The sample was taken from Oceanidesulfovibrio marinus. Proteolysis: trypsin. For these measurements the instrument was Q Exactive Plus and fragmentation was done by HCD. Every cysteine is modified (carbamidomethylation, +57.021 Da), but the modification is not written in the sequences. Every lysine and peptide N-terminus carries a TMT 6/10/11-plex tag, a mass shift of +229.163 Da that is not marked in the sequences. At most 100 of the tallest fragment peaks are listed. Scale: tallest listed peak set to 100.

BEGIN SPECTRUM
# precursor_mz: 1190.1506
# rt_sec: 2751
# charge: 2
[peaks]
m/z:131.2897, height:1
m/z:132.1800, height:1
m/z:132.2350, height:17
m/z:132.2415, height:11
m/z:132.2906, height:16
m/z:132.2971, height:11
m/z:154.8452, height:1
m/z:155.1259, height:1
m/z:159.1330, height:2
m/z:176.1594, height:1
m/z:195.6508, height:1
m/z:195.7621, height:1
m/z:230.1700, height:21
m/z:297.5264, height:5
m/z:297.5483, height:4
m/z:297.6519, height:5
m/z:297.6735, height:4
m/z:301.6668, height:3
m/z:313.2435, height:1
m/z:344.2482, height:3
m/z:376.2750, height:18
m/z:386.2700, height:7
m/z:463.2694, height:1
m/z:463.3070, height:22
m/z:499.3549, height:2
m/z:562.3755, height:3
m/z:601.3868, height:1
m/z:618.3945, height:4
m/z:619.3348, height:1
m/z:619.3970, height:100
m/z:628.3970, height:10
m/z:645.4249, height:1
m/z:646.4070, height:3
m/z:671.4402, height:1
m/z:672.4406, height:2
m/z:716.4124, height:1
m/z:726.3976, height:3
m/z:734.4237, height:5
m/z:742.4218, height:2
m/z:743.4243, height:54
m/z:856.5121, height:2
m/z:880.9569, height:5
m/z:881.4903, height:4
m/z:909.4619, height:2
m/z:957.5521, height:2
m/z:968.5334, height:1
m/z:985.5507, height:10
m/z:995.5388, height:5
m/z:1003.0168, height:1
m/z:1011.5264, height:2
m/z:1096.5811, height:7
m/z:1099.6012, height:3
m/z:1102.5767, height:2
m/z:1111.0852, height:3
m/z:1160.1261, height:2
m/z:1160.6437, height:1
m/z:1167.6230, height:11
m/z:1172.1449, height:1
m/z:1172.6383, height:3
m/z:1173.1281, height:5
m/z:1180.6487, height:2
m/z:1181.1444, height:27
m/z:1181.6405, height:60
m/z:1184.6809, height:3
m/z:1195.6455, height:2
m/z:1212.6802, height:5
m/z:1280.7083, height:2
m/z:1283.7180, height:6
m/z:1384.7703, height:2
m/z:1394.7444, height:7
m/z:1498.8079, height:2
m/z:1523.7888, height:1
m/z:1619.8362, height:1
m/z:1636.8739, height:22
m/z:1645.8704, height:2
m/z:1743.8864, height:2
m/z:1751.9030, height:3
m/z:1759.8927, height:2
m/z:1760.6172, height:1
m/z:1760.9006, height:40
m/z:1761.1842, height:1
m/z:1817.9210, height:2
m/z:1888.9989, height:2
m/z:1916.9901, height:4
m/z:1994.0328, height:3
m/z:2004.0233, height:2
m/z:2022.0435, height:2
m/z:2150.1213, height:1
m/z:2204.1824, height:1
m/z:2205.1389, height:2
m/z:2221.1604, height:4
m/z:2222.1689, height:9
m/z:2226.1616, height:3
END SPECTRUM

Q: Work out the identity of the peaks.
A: [(376.2750, "y1"), (463.3070, "y2"), (562.3755, "y3"), (619.3970, "y4"), (734.4237, "y5"), (881.4903, "y6"), (995.5388, "y7"), (1096.5811, "y8"), (1167.6230, "y9"), (1280.7083, "y10"), (1394.7444, "y11"), (1523.7888, "y12"), (1636.8739, "y13"), (1751.9030, "y14"), (1994.0328, "y16"), (386.2700, "b1"), (499.3549, "b2"), (628.3970, "b3"), (743.4243, "b4"), (856.5121, "b5"), (985.5507, "b6"), (1099.6012, "b7"), (1212.6802, "b8"), (1283.7180, "b9"), (1384.7703, "b10"), (1498.8079, "b11"), (1645.8704, "b12"), (1760.9006, "b13"), (880.9569, "b13^2+"), (1817.9210, "b14"), (909.4619, "b14^2+"), (1916.9901, "b15"), (2004.0233, "b16"), (601.3868, "y4-H2O"), (716.4124, "y5-H2O"), (1619.8362, "y13-NH3"), (726.3976, "b4-NH3"), (968.5334, "b6-NH3"), (1195.6455, "b8-NH3"), (1743.8864, "b13-NH3"), (957.5521, "a6"), (1184.6809, "a8"), (1888.9989, "a15"), (1181.1444, "p-H2O^2+"), (1181.6405, "p-NH3^2+"), (230.1700, "tag ion")]

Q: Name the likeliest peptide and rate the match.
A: RLEDLENIATNFDGVSK
Confidence in the match: near certain

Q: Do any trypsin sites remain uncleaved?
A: Cleavage was missed after R1, for a total of 1.

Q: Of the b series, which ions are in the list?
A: b1, b2, b3, b4, b5, b6, b7, b8, b9, b10, b11, b12, b13, b14, b15 and b16.

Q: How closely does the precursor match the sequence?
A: The error is +0.8 ppm relative to the theoretical m/z of 1190.1496.

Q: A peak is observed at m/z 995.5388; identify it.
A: The peak at m/z 995.5388 is y7: the last 7 residues (NFDGVSK), charge 1+.